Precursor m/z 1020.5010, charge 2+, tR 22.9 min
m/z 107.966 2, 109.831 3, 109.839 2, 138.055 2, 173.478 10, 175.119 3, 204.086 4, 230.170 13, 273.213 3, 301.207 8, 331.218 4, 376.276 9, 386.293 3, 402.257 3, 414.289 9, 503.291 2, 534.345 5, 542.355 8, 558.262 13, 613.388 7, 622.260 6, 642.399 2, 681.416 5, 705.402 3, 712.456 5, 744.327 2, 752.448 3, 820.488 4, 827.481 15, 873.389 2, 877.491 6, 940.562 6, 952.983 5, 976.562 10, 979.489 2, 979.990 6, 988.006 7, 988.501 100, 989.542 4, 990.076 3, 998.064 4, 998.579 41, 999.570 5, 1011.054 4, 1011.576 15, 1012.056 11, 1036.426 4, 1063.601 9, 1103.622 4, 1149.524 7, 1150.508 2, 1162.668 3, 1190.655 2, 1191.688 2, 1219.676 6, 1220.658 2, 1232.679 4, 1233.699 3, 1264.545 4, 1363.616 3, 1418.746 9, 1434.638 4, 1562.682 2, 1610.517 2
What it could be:
#1 [+229.1629]-AIQAVDIYEADGENM[+15.9949]R, probability 99%
PTMs: a TMT 6/10/11-plex tag on the N-terminus and oxidation on M15 | Molecular formula: C83[13C]4H139N22[15N]O31S | Monoisotopic mass: 2038.9833 Da | Precursor mass error: +2.1 ppm | Bond coverage: 11 of 15 | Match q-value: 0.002 | Measured neutral mass: 2038.987 Da
Ions assigned: 175.119 y1, 622.260 y5, 301.207 b1, 414.289 b2, 542.355 b3, 613.388 b4, 712.456 b5, 827.481 b6, 940.562 b7, 1103.622 b8, 1232.679 b9, 1418.746 b11, 558.262 y5-CH4SO, 744.327 y7-CH4SO, 1036.426 y9-CH4SO, 1149.524 y10-CH4SO, 1264.545 y11-CH4SO, 1363.616 y12-CH4SO, 273.213 a1, 386.293 a2, 988.501 p-CH4SO²⁺, 230.170 cleaved tag

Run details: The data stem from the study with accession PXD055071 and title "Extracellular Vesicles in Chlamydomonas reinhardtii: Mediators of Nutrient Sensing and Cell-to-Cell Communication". The sample was prepared from Chlamydomonas reinhardtii. Proteins were cut into peptides with trypsin. Fragmentation by HCD; spectra measured on Orbitrap Fusion.